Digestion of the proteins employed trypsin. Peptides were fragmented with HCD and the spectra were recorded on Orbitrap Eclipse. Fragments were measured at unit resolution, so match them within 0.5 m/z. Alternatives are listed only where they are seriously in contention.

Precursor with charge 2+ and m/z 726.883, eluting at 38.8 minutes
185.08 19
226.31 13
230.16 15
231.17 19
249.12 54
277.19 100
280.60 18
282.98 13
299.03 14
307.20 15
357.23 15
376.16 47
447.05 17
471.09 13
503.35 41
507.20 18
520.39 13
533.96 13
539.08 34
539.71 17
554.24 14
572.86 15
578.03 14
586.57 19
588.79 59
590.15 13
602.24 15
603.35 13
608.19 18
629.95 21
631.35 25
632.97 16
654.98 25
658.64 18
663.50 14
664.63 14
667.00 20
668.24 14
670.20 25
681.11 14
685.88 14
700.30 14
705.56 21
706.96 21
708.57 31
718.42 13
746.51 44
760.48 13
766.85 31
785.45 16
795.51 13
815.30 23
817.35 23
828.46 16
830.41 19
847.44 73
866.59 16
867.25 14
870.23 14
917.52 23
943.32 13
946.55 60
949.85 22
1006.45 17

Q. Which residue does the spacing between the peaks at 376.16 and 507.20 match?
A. Measured gap 131.04 versus residue mass 131.04: a match to methionine (M).

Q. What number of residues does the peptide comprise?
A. Residue count: 12.

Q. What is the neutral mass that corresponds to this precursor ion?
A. 1451.751 Da [(m/z − 1.00728) × 2].

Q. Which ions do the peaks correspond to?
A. 307.20 is y2 +C(+57.02)K | 503.35 is y4 +PV | 631.35 is y5 +K | 746.51 is y6 +D | 847.44 is y7 +T | 946.55 is y8 +V | 588.79 is y10^2+ +VM | 277.19 is b2 +IY | 376.16 is b3 +V | 507.20 is b4 +M | 830.41 is y7-NH3 | 249.12 is a2

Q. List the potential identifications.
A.
  IYVMVTDKPVC(+57.02)K 0.99

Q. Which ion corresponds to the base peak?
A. m/z 277.19 = b2; the first 2 residues (IY), charge 1+.

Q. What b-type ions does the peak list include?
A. b2, b3 and b4.